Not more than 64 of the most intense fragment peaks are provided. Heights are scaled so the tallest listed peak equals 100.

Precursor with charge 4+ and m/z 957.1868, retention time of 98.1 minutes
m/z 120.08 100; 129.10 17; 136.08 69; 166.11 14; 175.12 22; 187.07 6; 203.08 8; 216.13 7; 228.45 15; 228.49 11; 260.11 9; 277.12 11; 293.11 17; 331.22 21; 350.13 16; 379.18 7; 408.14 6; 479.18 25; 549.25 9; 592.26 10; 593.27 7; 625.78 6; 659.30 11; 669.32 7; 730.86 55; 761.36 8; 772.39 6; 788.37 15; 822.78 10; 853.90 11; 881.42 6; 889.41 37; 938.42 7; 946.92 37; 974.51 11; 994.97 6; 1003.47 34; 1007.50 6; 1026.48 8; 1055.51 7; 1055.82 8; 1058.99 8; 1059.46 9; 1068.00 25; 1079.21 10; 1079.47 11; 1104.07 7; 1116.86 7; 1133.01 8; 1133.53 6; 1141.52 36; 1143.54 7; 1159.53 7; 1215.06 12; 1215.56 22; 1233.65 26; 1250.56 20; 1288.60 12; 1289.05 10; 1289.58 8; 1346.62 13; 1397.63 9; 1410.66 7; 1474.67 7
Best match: ADYEIASKEQDFFFELDAMDHLQSFIADCDRR
Confidence: 99%
Mods: none; Calculated mass: 3824.7087 Da; Precursor error: +2.5 ppm; Bond coverage: 18 of 31; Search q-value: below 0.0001; Protein: Putative RNA-binding protein Luc7-like 2 (LUC7L2, Q9Y383); Residues: 69-100; Organism: Homo sapiens; Precursor neutral mass: 3824.718 Da; Stretches of unproven order: A1-D2, A6-K8, E9-D11, H21-D28, C29-D30
Annotated peaks:
m/z 120.08 100 (immonium F); 129.10 17 (none); 136.08 69 (immonium Y); 166.11 14 (y2++); 175.12 22 (y1+); 187.07 6 (b2+); 203.08 8 (internal-AM); 216.13 7 (internal-SK); 228.45 15 (none); 228.49 11 (none); 260.11 9 (none); 277.12 11 (internal-FE); 293.11 17 (internal-YE); 331.22 21 (y2+); 350.13 16 (b3+); 379.18 7 (none); 408.14 6 (internal-DYE); 479.18 25 (b4+); 549.25 9 (y4+); 592.26 10 (b5+); 593.27 7 (y15+++); 625.78 6 (b11++); 659.30 11 (none); 669.32 7 (y17+++); 730.86 55 (y12++); 761.36 8 (y19+++); 772.39 6 (none); 788.37 15 (y13++); 822.78 10 (none); 853.90 11 (y14++); 881.42 6 (none); 889.41 37 (y15++); 938.42 7 (y16-NH3++); 946.92 37 (y16++); 974.51 11 (none); 994.97 6 (none); 1003.47 34 (y17++); 1007.50 6 (none); 1026.48 8 (none); 1055.51 7 (none); 1055.82 8 (none); 1058.99 8 (y18-H2O++); 1059.46 9 (y18-NH3++); 1068.00 25 (y18++); 1079.21 10 (none); 1079.47 11 (none); 1104.07 7 (none); 1116.86 7 (none); 1133.01 8 (y19-NH3++); 1133.53 6 (none); 1141.52 36 (y19++); 1143.54 7 (none); 1159.53 7 (y29+++); 1215.06 12 (y20++); 1215.56 22 (y20++ 13C); 1233.65 26 (none); 1250.56 20 (b11+); 1288.60 12 (y21++); 1289.05 10 (none); 1289.58 8 (none); 1346.62 13 (none); 1397.63 9 (b12+); 1410.66 7 (none); 1474.67 7 (y24++)

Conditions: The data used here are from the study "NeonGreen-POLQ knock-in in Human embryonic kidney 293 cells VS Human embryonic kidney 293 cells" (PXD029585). The sample was sourced from Homo sapiens. Sample details: strain: HEK-293T; material: nuclear extract; extract: mNeonGreen-Trap immunoprecipitation. The peptides come from proteins digested with trypsin. Acquired on Orbitrap Exploris 480 with HCD.